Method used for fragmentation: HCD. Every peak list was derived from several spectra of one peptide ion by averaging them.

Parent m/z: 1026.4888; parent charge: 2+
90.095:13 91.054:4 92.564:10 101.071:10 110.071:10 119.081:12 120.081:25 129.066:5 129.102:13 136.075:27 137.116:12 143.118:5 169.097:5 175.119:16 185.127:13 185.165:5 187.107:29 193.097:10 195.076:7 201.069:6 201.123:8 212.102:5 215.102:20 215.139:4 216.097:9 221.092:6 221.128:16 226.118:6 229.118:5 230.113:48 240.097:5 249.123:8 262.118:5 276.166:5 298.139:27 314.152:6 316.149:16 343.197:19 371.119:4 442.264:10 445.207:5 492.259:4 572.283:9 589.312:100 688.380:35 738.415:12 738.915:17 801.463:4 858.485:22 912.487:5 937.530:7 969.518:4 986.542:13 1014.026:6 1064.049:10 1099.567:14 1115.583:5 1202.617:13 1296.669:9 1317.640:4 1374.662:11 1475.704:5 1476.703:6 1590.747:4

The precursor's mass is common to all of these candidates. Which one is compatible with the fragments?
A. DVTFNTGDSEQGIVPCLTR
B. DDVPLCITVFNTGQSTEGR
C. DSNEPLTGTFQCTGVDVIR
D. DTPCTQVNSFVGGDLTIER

Answer: A

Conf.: near certain, 99%
Peak annotations: 589.312 is y5+; 688.380 is y6+; 187.107 is a2+; 298.139 is b3-H2O+; 120.081 is imm(F); 858.485 is y8+; 215.102 is b2+; 316.149 is b3+; 175.119 is y1+; 221.128 is int. TF-CO; 986.542 is y9+; 1202.617 is y11+; 1374.662 is y13+; 101.071 is imm(Q); 572.283 is y5-NH3+; 216.097 is int. NT; 249.123 is int. TF; 201.123 is int. VT; 201.069 is int. PC; 314.152 is int. PCL; 1476.703 is y14+ M+1; 262.118 is int. FN; 1475.704 is y14+; 1115.583 is y10+; 276.166 is y2+; 445.207 is b4-H2O+; 1317.640 is y12+; 215.139 is int. LT; 801.463 is y7+; 969.518 is y9-NH3+; 492.259 is y4+